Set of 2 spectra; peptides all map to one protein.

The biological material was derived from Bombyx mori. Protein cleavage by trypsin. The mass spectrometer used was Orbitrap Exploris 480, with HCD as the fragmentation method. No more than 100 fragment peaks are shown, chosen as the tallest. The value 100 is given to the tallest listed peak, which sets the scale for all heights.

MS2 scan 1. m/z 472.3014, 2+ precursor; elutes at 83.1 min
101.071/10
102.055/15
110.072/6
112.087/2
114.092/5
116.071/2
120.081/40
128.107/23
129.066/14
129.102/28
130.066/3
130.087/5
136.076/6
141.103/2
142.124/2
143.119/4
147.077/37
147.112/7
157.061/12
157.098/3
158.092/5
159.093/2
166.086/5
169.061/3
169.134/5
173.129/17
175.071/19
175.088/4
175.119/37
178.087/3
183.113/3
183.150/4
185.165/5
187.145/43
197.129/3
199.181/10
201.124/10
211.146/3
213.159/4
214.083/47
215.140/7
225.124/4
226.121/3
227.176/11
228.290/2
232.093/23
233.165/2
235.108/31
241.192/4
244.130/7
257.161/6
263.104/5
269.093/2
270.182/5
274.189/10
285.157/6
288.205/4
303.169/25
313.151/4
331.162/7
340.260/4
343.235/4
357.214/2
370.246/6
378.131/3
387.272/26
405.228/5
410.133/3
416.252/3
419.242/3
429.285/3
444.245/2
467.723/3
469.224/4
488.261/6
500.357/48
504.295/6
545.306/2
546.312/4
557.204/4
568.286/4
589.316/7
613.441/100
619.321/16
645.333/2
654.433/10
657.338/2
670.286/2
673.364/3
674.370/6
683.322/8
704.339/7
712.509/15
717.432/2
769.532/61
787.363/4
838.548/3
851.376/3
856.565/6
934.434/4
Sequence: SSGVLLLVR, firm
Matched peaks: 175.119 [y1 +R] | 274.189 [y2 +V] | 387.272 [y3 +L] | 500.357 [y4 +L] | 613.441 [y5 +L] | 712.509 [y6 +V] | 769.532 [y7 +G] | 856.565 [y8 +S] | 175.071 [b2 +SS] | 232.093 [b3 +G] | 331.162 [b4 +V] | 444.245 [b5 +L] | 158.092 [y1-NH3] | 257.161 [y2-NH3] | 370.246 [y3-NH3] | 838.548 [y8-H2O] | 157.061 [b2-H2O] | 214.083 [b3-H2O] | 313.151 [b4-H2O] | 147.077 [a2] | 303.169 [a4] | 416.252 [a5] | 129.102 [int(GV-CO)] | 157.098 [int(GV)] | 185.165 [int(VL-CO)] | 199.181 [int(LL-CO)] | 213.159 [int(VL)] | 226.121 [int(SGV-H2O)] | 227.176 [int(LL)] | 244.130 [int(SGV)] | 270.182 [int(GVL)] | 340.260 [int(LLL)] | 357.214 [int(SGVL)] | 112.087 [immonium R-NH3]

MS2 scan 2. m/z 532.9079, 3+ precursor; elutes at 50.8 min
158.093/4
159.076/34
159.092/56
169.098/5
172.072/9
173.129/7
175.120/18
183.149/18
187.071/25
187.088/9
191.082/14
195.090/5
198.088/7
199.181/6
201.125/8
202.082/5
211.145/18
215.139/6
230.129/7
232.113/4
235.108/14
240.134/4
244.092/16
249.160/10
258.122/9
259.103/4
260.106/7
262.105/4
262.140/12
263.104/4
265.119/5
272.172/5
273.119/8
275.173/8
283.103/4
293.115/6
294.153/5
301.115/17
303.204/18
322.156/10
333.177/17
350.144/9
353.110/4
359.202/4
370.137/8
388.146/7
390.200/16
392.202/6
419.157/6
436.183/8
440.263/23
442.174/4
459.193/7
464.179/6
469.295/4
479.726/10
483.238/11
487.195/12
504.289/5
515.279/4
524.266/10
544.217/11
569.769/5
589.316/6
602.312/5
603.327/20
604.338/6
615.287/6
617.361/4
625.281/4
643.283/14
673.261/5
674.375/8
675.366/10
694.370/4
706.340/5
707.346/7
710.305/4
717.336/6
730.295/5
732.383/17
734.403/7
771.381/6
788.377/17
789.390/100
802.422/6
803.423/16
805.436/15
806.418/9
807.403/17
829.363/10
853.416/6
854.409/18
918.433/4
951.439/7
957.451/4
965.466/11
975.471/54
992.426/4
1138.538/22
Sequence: ASGGGEYWGEYHGVK, firm
Matched peaks: 303.204 [y3 +GVK] | 440.263 [y4 +H] | 603.327 [y5 +Y] | 789.390 [y7 +GE] | 975.471 [y8 +W] | 1138.538 [y9 +Y] | 569.769 [y9^2+] | 159.076 [b2 +AS] | 273.119 [b4 +GG] | 459.193 [b6 +GE] | 771.381 [y7-H2O] | 957.451 [y8-H2O] | 479.726 [y8-NH3^2+] | 625.281 [y10-H2O^2+] | 198.088 [b3-H2O] | 172.072 [int(GGG)] | 202.082 [int(SGG)] | 244.092 [int(GGE)] | 259.103 [int(SGGG)] | 301.115 [int(GGGE)] | 487.195 [int(GEYH)] | 159.092 [immonium W]

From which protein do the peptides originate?
Juvenile hormone binding protein (brP1649, Q402D5).

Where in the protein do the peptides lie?
SSGVLLLVR (126-134), ASGGGEYWGEYHGVK (135-149).

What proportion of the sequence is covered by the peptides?
Together they cover 24 out of 245 residues (10%).